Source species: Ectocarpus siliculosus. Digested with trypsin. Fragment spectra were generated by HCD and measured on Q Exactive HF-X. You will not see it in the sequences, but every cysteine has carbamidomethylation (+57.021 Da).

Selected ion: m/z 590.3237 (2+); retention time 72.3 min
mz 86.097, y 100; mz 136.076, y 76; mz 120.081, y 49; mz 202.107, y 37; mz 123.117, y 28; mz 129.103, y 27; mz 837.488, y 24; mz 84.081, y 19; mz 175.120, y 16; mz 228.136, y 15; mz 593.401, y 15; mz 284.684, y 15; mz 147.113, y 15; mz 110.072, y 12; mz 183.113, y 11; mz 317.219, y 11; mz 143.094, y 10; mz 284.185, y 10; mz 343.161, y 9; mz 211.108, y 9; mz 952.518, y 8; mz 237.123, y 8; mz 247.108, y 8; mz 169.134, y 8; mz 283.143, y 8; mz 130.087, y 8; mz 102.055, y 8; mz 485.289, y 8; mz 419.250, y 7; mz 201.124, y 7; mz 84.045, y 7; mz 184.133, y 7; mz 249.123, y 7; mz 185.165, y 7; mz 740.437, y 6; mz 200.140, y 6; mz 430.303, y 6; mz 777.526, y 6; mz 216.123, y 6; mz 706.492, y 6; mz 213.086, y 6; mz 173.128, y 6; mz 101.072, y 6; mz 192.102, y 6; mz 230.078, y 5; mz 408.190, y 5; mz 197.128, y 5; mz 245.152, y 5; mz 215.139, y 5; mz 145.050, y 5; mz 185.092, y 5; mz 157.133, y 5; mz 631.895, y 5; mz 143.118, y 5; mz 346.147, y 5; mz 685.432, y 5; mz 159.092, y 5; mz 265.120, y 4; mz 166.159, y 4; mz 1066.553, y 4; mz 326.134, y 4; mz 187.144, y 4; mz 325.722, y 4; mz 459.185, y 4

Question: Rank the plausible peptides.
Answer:
#1 LNDPFYIGLK: 0.99

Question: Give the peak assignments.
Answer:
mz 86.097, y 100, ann imm L/I; mz 136.076, y 76, ann imm Y; mz 120.081, y 49, ann imm F; mz 202.107, y 37, ann ?; mz 123.117, y 28, ann ?; mz 129.103, y 27, ann y1-18; mz 837.488, y 24, ann y7; mz 84.081, y 19, ann imm K-17; mz 175.120, y 16, ann ?; mz 228.136, y 15, ann b2; mz 593.401, y 15, ann ?; mz 284.684, y 15, ann ?; mz 147.113, y 15, ann y1; mz 110.072, y 12, ann ?; mz 183.113, y 11, ann ?; mz 317.219, y 11, ann y3; mz 143.094, y 10, ann ?; mz 284.185, y 10, ann ?; mz 343.161, y 9, ann b3; mz 211.108, y 9, ann b2-17; mz 952.518, y 8, ann y8; mz 237.123, y 8, ann ?; mz 247.108, y 8, ann ?; mz 169.134, y 8, ann ?; mz 283.143, y 8, ann ?; mz 130.087, y 8, ann y1-17; mz 102.055, y 8, ann ?; mz 485.289, y 8, ann ?; mz 419.250, y 7, ann y7^2; mz 201.124, y 7, ann ?; mz 84.045, y 7, ann ?; mz 184.133, y 7, ann ?; mz 249.123, y 7, ann ?; mz 185.165, y 7, ann ?; mz 740.437, y 6, ann y6; mz 200.140, y 6, ann a2; mz 430.303, y 6, ann y4; mz 777.526, y 6, ann ?; mz 216.123, y 6, ann ?; mz 706.492, y 6, ann ?; mz 213.086, y 6, ann internal-DP; mz 173.128, y 6, ann ?; mz 101.072, y 6, ann ?; mz 192.102, y 6, ann ?; mz 230.078, y 5, ann internal-ND; mz 408.190, y 5, ann internal-PFY; mz 197.128, y 5, ann ?; mz 245.152, y 5, ann ?; mz 215.139, y 5, ann ?; mz 145.050, y 5, ann ?; mz 185.092, y 5, ann internal-DP-28; mz 157.133, y 5, ann ?; mz 631.895, y 5, ann ?; mz 143.118, y 5, ann ?; mz 346.147, y 5, ann ?; mz 685.432, y 5, ann ?; mz 159.092, y 5, ann ?; mz 265.120, y 4, ann ?; mz 166.159, y 4, ann ?; mz 1066.553, y 4, ann y9; mz 326.134, y 4, ann b3-17; mz 187.144, y 4, ann ?; mz 325.722, y 4, ann ?; mz 459.185, y 4, ann ?

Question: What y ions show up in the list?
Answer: y1, y3, y4, y6, y7, y8 and y9.

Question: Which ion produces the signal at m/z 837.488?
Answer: Ion: y7. m/z: 837.488. Corresponds to the last 7 residues (PFYIGLK), charge 1+.